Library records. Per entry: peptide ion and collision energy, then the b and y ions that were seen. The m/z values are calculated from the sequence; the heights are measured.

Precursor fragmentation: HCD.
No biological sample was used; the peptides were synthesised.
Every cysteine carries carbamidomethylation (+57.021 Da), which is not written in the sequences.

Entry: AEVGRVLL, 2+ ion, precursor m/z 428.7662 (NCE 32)
132.10	11	y1
201.09	33	b2
245.19	3	y2
300.16	1	b3
306.68	1	b6++
328.73	1	y6++
513.28	6	b5
557.38	47	y5
612.35	9	b6
656.45	100	y6
725.43	8	b7
785.49	8	y7

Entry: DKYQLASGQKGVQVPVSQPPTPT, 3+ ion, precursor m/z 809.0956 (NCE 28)
120.07	3	y1
217.12	100	y2
244.13	5	b2
318.17	2	y3
407.19	3	b3
415.22	4	y4
512.27	67	y5
535.25	3	b4
638.34	1	b12++
648.34	4	b5
702.37	6	b13++
719.37	6	b6
727.36	1	y7
751.90	20	b14++
800.43	5	b15++
806.40	4	b7
849.96	6	b16++
893.48	7	b17++
923.48	6	y9
957.51	27	b18++
991.48	2	b9
1006.03	2	b19++
1105.08	9	b21++
1275.67	2	b12
1403.73	3	b13
1502.80	4	b14

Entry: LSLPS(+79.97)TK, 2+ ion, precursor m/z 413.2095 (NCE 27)
147.11	17	y1
201.12	93	b2
248.16	27	y2
256.61	3	y4++
313.15	17	y5++
314.21	1	b3
415.16	15	y3
512.21	70	y4
625.30	61	y5
679.31	2	b6
712.33	100	y6

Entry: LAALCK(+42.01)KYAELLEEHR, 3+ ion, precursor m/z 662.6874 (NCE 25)
175.12	10	y1
185.13	39	b2
256.17	31	b3
312.18	16	y2
342.18	11	y5++
369.25	7	b4
398.72	14	y6++
414.24	4	b7++
441.22	17	y3
463.24	8	y7++
495.78	14	b8++
498.76	6	y8++
529.28	4	b5
531.29	16	b9++
570.26	59	y4
580.29	2	y9++
595.82	57	b10++
644.34	5	y10++
652.36	39	b11++
683.35	68	y5
708.90	8	b12++
729.39	15	y11++
773.42	7	b13++
796.43	36	y6
809.41	59	y12++
827.48	8	b7
865.95	43	y13++
901.47	100	y14++
906.47	7	b15++
925.47	30	y7
936.99	36	y15++
990.54	10	b8
996.51	17	y8
1061.58	9	b9
1159.57	7	y9
1190.62	17	b10
1303.71	7	b11

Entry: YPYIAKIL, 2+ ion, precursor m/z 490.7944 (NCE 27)
132.10	10	y1
245.19	8	y2
261.12	26	b2
360.74	2	y6++
373.28	6	y3
409.26	100	y7++
424.19	8	b3
425.25	5	b7++
444.32	15	y4
537.27	4	b4
557.40	16	y5
608.31	5	b5
720.47	25	y6
736.40	11	b6
817.52	11	y7
849.49	5	b7

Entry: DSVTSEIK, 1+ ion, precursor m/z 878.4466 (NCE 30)
147.11	21	y1
260.20	70	y2
302.13	38	b3
389.24	33	y3
403.18	100	b4
476.27	84	y4
577.32	75	y5
619.26	62	b6
676.39	15	y6
732.34	14	b7
763.42	40	y7

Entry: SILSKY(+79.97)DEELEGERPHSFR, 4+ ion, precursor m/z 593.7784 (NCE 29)
175.12	3	y1
201.12	25	b2
314.21	4	b3
372.18	1	y9+++
400.22	3	y6++
409.88	4	y10+++
493.25	31	y8++
557.77	41	y9++
573.24	2	b9++
614.32	28	y10++
643.33	2	y5
657.96	12	y15+++
678.84	10	y11++
686.97	50	y16+++
724.66	100	y17+++
743.36	5	y12++
762.36	2	y18+++
800.87	4	y13++
887.39	1	b7
922.39	8	y14++
986.43	2	y15++
1016.43	3	b8
1029.95	1	y16++
1145.48	6	b9

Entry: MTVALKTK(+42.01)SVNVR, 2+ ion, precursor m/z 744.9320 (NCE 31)
175.12	11	y1
233.10	9	b2
332.16	18	b3
403.20	28	b4
487.30	19	y4
543.84	7	y9++
574.33	20	y5
579.35	28	y10++
628.89	30	y11++
679.41	17	y12++
744.44	86	y6
745.43	100	b7
845.48	77	y7
973.58	77	y8
1086.66	34	y9
1157.70	33	y10
1256.77	9	y11

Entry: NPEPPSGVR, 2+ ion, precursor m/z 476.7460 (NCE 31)
175.12	3	y1
212.10	16	b2
258.15	6	y5++
306.68	29	y6++
331.21	2	y3
341.15	12	b3
418.24	4	y4
419.72	3	y8++
515.29	18	y5
612.35	100	y6
741.39	7	y7

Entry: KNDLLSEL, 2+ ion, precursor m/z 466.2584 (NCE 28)
132.10	100	y1
261.14	11	y2
336.19	3	b6++
348.18	13	y3
358.17	8	b3
471.26	23	b4
584.34	44	b5
671.37	31	b6
800.41	64	b7